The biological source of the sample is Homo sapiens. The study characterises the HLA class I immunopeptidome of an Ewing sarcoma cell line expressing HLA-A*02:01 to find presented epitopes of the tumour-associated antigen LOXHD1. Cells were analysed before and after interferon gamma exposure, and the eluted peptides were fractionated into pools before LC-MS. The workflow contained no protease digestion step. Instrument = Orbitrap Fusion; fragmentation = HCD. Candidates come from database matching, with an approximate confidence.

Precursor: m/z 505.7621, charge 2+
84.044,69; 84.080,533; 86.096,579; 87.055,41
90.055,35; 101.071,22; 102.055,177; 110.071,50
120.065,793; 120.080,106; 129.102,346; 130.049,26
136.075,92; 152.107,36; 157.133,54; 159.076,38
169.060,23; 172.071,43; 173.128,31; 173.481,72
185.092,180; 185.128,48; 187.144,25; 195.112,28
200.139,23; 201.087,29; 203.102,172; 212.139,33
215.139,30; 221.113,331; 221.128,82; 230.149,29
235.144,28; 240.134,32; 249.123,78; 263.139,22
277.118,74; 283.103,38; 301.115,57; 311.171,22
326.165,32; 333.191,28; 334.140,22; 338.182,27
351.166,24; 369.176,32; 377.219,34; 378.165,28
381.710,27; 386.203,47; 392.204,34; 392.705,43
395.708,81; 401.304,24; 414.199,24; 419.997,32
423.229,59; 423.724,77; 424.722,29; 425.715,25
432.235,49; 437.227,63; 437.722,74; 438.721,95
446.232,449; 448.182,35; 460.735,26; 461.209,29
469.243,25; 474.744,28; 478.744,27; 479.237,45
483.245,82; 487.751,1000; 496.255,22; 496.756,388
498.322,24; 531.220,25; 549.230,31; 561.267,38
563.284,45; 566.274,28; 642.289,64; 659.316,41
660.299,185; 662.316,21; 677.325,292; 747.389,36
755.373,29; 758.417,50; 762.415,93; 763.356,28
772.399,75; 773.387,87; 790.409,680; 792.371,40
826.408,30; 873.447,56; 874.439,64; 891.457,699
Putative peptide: KTFEGNLTT (confidence 0.99)
Chemical formula: C44H71N11O16 | Cleavages seen: 6 of 8 | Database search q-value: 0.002 | Source protein: Pre-mRNA-processing-splicing factor 8 (PRPF8, Q6P2Q9) | Protein positions: 1792-1800 | Neutral mass: 1009.510 Da | Order not fixed by the main ion series: K1-T2, E4-G5
Annotated peaks:
84.044  Imm-E-H2O
84.080  Imm-K-NH3
86.096  Imm-L/I
87.055  Imm-N
102.055  y1-H2O
120.065  y1
120.080  Imm-F
172.071  int. GN
187.144  int. LT-CO
203.102  y2-H2O
212.139  b2-H2O
215.139  int. LT
221.113  y2
221.128  int. TF-CO
230.149  b2
249.123  int. TF
277.118  int. FE
283.103  int. EGN-H2O
301.115  int. EGN
334.140  int. FEG
377.219  b3
378.165  int. TFE
386.203  int. GNLT
395.708  b7 2+
414.199  int. EGNL
437.227  b8-H2O 2+
437.722  b8-NH3 2+
446.232  b8 2+
448.182  int. FEGN
496.756  prec-H2O 2+
563.284  b5
659.316  b6-H2O
660.299  b6-NH3
677.325  b6
762.415  a7
763.356  y7-H2O
772.399  b7-H2O
773.387  b7-NH3
790.409  b7
873.447  b8-H2O
874.439  b8-NH3
891.457  b8